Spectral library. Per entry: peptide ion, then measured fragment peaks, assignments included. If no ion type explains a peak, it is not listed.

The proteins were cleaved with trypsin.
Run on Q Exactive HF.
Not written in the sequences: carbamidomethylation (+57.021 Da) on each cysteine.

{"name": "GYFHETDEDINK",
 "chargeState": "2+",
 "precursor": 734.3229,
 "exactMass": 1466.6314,
 "peakList": {"120.081": [30, "immonium F"], "129.102": [46, "y(1)-H2O"], "130.086": [14, "y(1)-NH3"], "136.075": [8, "immonium Y"], "147.113": [27, "y(1)"], "193.097": [27, "a(2)"], "221.091": [16, "b(2)"], "228.134": [9, "internal IN"], "243.144": [7, "y(2)-H2O"], "244.129": [23, "y(2)-NH3"], "257.139": [12, "internal FH-CO"], "261.155": [69, "y(2)"], "267.108": [11, "internal HE"], "285.134": [14, "internal FH"], "357.212": [5, "y(3)-NH3"], "360.102": [9, "internal DED"], "374.239": [36, "y(3)"], "414.176": [6, "internal FHE"], "477.224": [27, "a(4)"], "489.267": [8, "y(4)"], "505.218": [37, "b(4)"], "547.705": [9, "b(9) 2+"], "550.745": [87, "y(9) 2+"], "606.264": [8, "a(5)"], "618.310": [19, "y(5)"], "624.279": [65, "y(10) 2+"], "634.259": [43, "b(5)"], "717.296": [8, "b(6)-H2O"], "725.317": [23, "p-H2O 2+"], "834.382": [47, "y(7)"], "850.335": [23, "b(7)"], "945.411": [13, "y(8)-H2O"], "961.361": [7, "b(8)-H2O"], "963.423": [66, "y(8)"], "979.375": [19, "b(8)"], "1076.391": [12, "b(9)-H2O"], "1094.404": [100, "b(9)"], "1100.481": [47, "y(9)"], "1179.489": [10, "a(10)"], "1189.468": [7, "b(10)-H2O"], "1207.487": [43, "b(10)"], "1247.547": [16, "y(10)"], "1304.511": [6, "b(11)-NH3"], "1321.529": [24, "b(11)"]}}
Confidence: 99%